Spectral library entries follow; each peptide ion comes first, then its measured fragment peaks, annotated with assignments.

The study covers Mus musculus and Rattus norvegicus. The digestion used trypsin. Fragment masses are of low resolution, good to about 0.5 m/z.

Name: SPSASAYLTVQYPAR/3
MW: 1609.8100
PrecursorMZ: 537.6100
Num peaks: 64
253.7 4
281.0 3
282.1 5
308.6 7
317.7 7
343.3 19 y3 or b4
355.2 3
367.4 6
402.0 3
417.7 6
423.2 2
428.4 5
430.7 15 b9-H2O++
437.4 3
439.7 8
443.5 3
466.2 7
471.4 4
475.4 3
480.3 93 b10-H2O++
481.0 4
489.2 24 b10++ or y4-NH3
500.8 6
501.8 5
502.7 3
504.2 5
506.3 59 y4
508.1 3
510.7 4
514.9 3
516.4 3
519.2 29
520.3 25
521.0 73
521.9 43
525.7 22
527.0 3
528.1 19
528.8 6
544.4 4
553.2 6
555.8 3 y9++
605.4 3
617.1 7
625.9 8 b12-H2O++ or y11-H2O++
633.6 5
634.4 100 y5
635.0 19 y11++ or b12++
643.1 6
661.5 3
664.3 4 b7
696.2 7
704.9 6
709.9 2
733.3 7 y6
758.6 3
759.5 4
777.4 10 b8
834.5 4 y7
860.4 18 b9-H2O
878.4 12 b9
959.5 4
977.6 5 b10
1105.6 6 b11
P(correct): 0.99

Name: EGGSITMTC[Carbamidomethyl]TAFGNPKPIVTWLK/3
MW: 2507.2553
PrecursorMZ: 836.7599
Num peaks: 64
380.0 6
408.2 9
509.3 6
527.4 4
559.5 5
573.8 4
598.4 4
620.1 3
622.4 4
626.8 3
629.6 3
725.3 3
726.5 3
736.0 5 y13++
747.2 3
758.4 6
759.5 6
770.0 3
773.5 3
775.1 4
779.0 4
783.5 6
786.8 6
793.6 4
796.1 8
801.1 3
805.0 4
806.8 3
809.0 11
814.0 5
815.6 10
818.1 11 b16-H2O++
818.7 11 b16-NH3++
819.4 4
821.0 5
822.5 4
823.2 3
824.7 44
825.4 7
827.3 12 b16++
866.7 15 y15++ or b17-H2O++
888.5 3
917.1 44 y16++
960.0 3
972.1 5
973.7 4
982.5 45 y17++
983.2 7
1012.1 3
1024.0 9
1032.5 7
1033.1 100 y18++
1041.6 7
1051.9 4
1067.0 4
1089.6 12 y19++
1114.5 7
1133.2 4 y20++
1148.2 5
1165.4 3
1197.5 4
1227.7 3
1342.6 5
1405.8 6
P(correct): 0.99

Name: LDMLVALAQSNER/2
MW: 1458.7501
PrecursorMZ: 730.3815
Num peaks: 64
354.3 9
369.1 7
401.2 12 y3-NH3
418.2 25 y3
431.2 7
486.3 8
505.4 37 y4
528.5 7
530.0 7
541.1 7
544.3 9 a5
546.5 11
549.9 6
558.3 8
560.3 19
565.4 15
566.6 8
572.4 21 b5
599.2 9
611.6 16
615.4 6
616.4 13 y11++ or y5-NH3
633.4 100 y5
643.5 21 b6
665.2 14
668.2 15
676.9 45
683.9 7
686.5 10
690.3 58
694.4 34
703.2 9
704.5 75 y6
711.2 6
712.1 32
713.0 13
717.5 21
720.8 12
721.5 40 precursor-H2O++
738.6 7 b7-H2O
748.0 7
756.3 27 b7
770.9 8
787.2 9
794.1 11
817.4 50 y7
827.3 53 b8
828.6 7
837.4 14
870.8 12
874.1 6
888.5 43 y8
892.4 9
906.0 7
948.2 8
955.5 27 b9
985.3 9
987.7 9 y9
1042.5 16 b10
1052.5 7
1101.1 9
1156.4 19 b11
1285.7 17 b12
1311.9 8
P(correct): 0.99